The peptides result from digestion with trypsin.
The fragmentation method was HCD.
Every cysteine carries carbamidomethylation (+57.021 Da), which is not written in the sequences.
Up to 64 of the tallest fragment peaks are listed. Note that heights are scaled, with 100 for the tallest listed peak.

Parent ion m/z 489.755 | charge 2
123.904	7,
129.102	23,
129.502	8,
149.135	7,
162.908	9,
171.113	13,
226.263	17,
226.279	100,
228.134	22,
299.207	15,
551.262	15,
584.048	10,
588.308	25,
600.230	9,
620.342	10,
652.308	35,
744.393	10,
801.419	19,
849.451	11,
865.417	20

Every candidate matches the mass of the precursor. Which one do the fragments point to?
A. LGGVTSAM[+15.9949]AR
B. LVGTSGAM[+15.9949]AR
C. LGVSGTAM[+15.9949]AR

Candidate A: LGGVTSAM[+15.9949]AR.

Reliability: secure
Peak assignments:
| m/z | ion |
|---|---|
| 652.308 | y6 |
| 588.308 | y6-CH4SO |
| 228.134 | b3 |
| 865.417 | y9 |
| 801.419 | y9-CH4SO |
| 551.262 | y5 |
| 171.113 | b2 |